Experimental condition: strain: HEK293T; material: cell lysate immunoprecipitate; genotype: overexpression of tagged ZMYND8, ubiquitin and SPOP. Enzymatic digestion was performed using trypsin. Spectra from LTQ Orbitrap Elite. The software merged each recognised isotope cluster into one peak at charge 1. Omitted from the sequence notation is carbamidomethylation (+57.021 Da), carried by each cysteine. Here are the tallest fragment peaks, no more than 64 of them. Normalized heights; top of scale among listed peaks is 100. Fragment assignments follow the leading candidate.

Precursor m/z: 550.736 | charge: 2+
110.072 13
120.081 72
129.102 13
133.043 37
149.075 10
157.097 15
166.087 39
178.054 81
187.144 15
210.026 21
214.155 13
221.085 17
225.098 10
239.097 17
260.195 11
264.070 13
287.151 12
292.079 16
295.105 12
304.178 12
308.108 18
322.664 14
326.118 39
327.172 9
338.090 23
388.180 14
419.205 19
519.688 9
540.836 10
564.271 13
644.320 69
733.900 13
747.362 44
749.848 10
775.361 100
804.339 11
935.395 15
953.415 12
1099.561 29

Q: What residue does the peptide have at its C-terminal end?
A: Phenylalanine (F).

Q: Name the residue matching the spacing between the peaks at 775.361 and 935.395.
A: Gap of 160.034 observed, consistent with residue mass 160.031 for cysteine (C) with carbamidomethylation.

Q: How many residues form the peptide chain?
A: It has 8 residues.

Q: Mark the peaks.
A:
* 775.361 = b6
* 120.081 = imm. F
* 644.320 = b5
* 747.362 = a6
* 326.118 = y2
* 166.087 = y1
* 133.043 = imm. C(cam)
* 419.205 = b3
* 308.108 = y2-H2O
* 292.079 = int(MC)
* 935.395 = b7
* 388.180 = b6++
* 322.664 = b5++
* 953.415 = y7
* 304.178 = b2
* 287.151 = b2-NH3

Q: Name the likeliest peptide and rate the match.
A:
* FRDPQMCF (firm, 99%)

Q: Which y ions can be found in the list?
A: y1, y2 and y7.

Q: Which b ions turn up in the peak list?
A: b2, b3, b5, b6 and b7.